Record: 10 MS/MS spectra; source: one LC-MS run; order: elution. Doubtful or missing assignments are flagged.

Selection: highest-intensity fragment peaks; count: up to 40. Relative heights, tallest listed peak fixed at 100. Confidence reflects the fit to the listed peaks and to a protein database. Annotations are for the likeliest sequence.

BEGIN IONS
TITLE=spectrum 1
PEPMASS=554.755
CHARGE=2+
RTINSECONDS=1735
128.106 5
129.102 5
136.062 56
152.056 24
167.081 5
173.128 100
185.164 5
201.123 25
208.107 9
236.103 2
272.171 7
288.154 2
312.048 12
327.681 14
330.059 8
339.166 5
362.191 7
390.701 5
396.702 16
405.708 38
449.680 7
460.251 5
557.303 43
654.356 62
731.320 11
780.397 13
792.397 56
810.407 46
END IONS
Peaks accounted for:
- y2, 272.17
- y4, 460.25
- y5, 557.30
- y6, 654.36
- y6²⁺, 327.68
- b2, 201.12
- b3, 288.15
- y7-H3PO4²⁺, 362.19
- y8-H3PO4, 810.41
- y8-H3PO4²⁺, 405.71
- a2, 173.13
Candidate peptides:
- TVSS(+79.97)PPTSPR (confidence 98%)

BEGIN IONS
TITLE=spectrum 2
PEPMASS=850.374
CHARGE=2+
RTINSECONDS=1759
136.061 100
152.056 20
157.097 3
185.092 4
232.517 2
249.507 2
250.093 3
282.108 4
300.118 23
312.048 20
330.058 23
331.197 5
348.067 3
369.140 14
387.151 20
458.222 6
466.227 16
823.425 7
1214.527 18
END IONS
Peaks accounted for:
- y3, 331.20
- y12, 1214.53
- b2, 185.09
- b3, 300.12
- b4, 387.15
- b3-H2O, 282.11
- b4-H2O, 369.14
- a2, 157.10
Candidate peptides:
- PSDSVSST(+79.97)PAATSTPSK (confidence 30%)
- PSDSVSSTPAATST(+79.97)PSK (confidence 25%)
- PSDSVSSTPAATS(+79.97)TPSK (confidence 10%)
- PSDSVSS(+79.97)TPAATSTPSK (confidence 5%)
The peaks do not settle the modification site.

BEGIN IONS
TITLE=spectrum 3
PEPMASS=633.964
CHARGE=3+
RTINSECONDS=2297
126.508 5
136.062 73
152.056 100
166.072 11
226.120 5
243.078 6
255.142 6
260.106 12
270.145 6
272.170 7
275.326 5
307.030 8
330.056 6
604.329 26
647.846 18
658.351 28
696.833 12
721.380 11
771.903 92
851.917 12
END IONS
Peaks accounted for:
- y2, 272.17
- y6, 658.35
- y12²⁺, 696.83
- b2, 260.11
- y2-NH3, 255.14
- y11-H3PO4²⁺, 604.33
- y12-H3PO4²⁺, 647.85
- y13-H3PO4²⁺, 721.38
- y14-H3PO4²⁺, 771.90
- y15-H3PO4²⁺, 851.92
- int PQ, 226.12
Candidate peptides:
- VC(+57.02)TFSPQRVS(+79.97)PTTSPR (confidence 85%)

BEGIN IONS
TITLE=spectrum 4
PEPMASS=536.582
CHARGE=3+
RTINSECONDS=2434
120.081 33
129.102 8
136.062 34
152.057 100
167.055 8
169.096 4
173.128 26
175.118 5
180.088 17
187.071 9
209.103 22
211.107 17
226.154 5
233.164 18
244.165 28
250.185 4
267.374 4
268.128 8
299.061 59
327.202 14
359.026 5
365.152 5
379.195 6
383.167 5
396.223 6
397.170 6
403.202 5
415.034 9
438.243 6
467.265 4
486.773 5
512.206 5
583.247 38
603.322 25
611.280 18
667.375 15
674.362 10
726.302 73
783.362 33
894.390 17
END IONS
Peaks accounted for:
- y2, 244.17
- y4, 512.21
- y5, 583.25
- y7, 783.36
- b2, 209.10
- b4, 383.17
- b6, 611.28
- b7, 726.30
- y1-H2O, 129.10
- y2-H2O, 226.15
- y3-H3PO4, 327.20
- b4-H2O, 365.15
- b9-H2O, 894.39
Candidate peptides:
- HASSLDDVSLAST(+79.97)PK (confidence 95%)

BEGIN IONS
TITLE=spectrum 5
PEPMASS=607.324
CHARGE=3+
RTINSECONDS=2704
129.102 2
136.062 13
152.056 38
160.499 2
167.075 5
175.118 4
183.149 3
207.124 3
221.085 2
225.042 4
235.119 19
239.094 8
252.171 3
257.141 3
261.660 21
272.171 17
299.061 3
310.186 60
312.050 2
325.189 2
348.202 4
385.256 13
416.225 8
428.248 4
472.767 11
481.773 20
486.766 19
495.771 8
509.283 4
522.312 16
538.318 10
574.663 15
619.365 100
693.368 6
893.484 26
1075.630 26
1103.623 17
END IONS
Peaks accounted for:
- y1, 175.12
- y2, 272.17
- y3, 385.26
- y4, 522.31
- y4²⁺, 261.66
- y5, 619.37
- y5²⁺, 310.19
- b4, 416.23
- b5²⁺, 257.14
- b7-H2O, 693.37
- b9-H3PO4, 893.48
- b10-H3PO4²⁺, 495.77
- b11-H3PO4, 1103.62
- precursor-H3PO4³⁺, 574.66
- int PH-CO, 207.12
- int PH, 235.12
- int IPH, 348.20
Candidate peptides:
- ASTRPPTLS(+79.97)PIPHIPR (confidence 85%)
- ASTRPPT(+79.97)LSPIPHIPR (confidence 15%)
The peaks do not settle the modification site.

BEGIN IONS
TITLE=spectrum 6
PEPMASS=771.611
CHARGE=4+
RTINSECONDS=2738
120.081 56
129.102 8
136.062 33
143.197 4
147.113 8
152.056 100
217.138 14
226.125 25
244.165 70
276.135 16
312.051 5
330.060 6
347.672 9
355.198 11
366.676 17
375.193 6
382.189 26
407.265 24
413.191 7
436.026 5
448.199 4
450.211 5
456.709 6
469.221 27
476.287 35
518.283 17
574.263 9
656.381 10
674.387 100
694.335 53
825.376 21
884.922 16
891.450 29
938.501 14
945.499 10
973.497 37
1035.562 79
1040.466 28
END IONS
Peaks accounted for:
- y1, 147.11
- y2, 244.17
- y8, 938.50
- y9, 1035.56
- y9²⁺, 518.28
- y15²⁺, 884.92
- b3, 382.19
- b4, 469.22
- b6, 694.34
- b6²⁺, 347.67
- b7, 825.38
- b7²⁺, 413.19
- b8²⁺, 456.71
- b9, 1040.47
- y1-H2O, 129.10
- y3-NH3, 355.20
- y17-H3PO4²⁺, 973.50
- b8-NH3²⁺, 448.20
- a2, 217.14
- int QF, 276.14
- int HSPQ, 450.21
- immonium F, 120.08
Candidate peptides:
- MIHSPQMSQFQSLTHQS(+79.97)PPQQNVQPK (confidence 70%)
- MIHSPQMSQFQS(+79.97)LTHQSPPQQNVQPK (confidence 10%)
- MIHSPQMSQFQSLT(+79.97)HQSPPQQNVQPK (confidence 10%)
The peaks do not settle the modification site.

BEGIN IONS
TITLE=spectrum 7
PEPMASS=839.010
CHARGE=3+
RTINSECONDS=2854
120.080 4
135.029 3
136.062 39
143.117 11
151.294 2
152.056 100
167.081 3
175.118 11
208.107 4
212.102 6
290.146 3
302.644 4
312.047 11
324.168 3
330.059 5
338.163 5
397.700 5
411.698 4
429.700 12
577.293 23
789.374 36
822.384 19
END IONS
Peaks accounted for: no ion series assigned
Candidate peptides: no confident match

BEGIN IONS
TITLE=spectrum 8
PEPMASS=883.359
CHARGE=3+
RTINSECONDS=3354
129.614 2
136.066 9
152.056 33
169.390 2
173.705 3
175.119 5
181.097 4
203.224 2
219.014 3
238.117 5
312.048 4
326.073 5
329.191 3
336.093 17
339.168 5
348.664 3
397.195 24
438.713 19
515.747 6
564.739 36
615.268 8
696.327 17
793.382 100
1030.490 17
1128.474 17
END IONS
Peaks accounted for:
- y1, 175.12
- y6, 696.33
- y6²⁺, 348.66
- y7, 793.38
- y7²⁺, 397.20
- y10, 1128.47
- y10²⁺, 564.74
- y11²⁺, 615.27
- b3, 326.07
- y8-H3PO4²⁺, 438.71
- y10-H3PO4, 1030.49
- y10-H3PO4²⁺, 515.75
- int T(+79.97)PG, 336.09
Candidate peptides:
- S(+79.97)GTSTPTT(+79.97)PGSTAITPGT(+79.97)PPSYSSR (confidence 25%)
- S(+79.97)GTST(+79.97)PTTPGSTAITPGT(+79.97)PPSYSSR (confidence 20%)
- S(+79.97)GTS(+79.97)TPTTPGSTAITPGT(+79.97)PPSYSSR (confidence 10%)
- S(+79.97)GTSTPTTPGS(+79.97)TAITPGT(+79.97)PPSYSSR (confidence 5%)
The peaks do not settle the modification site.

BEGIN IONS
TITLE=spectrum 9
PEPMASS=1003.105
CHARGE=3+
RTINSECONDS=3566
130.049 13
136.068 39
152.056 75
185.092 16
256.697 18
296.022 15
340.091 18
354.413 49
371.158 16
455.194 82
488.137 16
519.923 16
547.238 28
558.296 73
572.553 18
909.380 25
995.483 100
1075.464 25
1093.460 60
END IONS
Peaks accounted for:
- y6, 558.30
- y9, 909.38
- y9²⁺, 455.19
- y11, 1093.46
- y11²⁺, 547.24
- y11-H3PO4, 995.48
- y11-H2O, 1075.46
- int PS, 185.09
- int PTGD, 371.16
Candidate peptides:
- TISIDENM(+15.99)EPSPTGDFYPSPSS(+79.97)PAAGSR as its M+1 isotope (confidence 50%)
- TISIDENM(+15.99)EPSPTGDFYPSPS(+79.97)SPAAGSR as its M+1 isotope (confidence 10%)
The peaks do not settle the modification site.

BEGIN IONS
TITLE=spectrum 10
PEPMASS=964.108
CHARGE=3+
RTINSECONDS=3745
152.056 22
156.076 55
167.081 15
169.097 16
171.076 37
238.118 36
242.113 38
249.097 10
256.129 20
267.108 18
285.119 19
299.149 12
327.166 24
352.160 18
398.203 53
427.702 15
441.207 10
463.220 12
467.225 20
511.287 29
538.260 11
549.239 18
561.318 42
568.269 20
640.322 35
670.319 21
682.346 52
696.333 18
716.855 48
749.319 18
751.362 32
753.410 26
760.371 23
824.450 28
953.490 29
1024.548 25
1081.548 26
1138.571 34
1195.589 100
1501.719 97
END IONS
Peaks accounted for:
- y1, 156.08
- y2, 285.12
- y3, 398.20
- y4, 511.29
- y5, 640.32
- y6, 753.41
- y7, 824.45
- y8, 953.49
- y10, 1081.55
- y11, 1138.57
- y12, 1195.59
- y14²⁺, 682.35
- y2-H2O, 267.11
- y15-H3PO4²⁺, 716.86
- y16-H3PO4²⁺, 760.37
- b2-H2O, 171.08
- b3-H2O, 242.11
- b7-H2O, 568.27
- int AP, 169.10
- int APS-H2O, 238.12
- int APS, 256.13
- int APSA, 327.17
Candidate peptides:
- STAPSAAASASASAAASS(+79.97)PAGGGAEALELLEH (confidence 45%)
- S(+79.97)TAPSAAASASASAAASSPAGGGAEALELLEH (confidence 25%)
- ST(+79.97)APSAAASASASAAASSPAGGGAEALELLEH (confidence 5%)
The peaks do not settle the modification site.

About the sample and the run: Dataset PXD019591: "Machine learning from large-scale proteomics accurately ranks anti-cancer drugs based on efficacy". Biological source: Homo sapiens. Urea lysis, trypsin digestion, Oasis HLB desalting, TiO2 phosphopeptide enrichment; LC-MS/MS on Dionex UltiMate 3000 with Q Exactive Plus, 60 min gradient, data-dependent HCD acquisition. Recorded for this sample: material: cancer cell line. The digestion used trypsin. MS/MS acquired on Q Exactive Plus.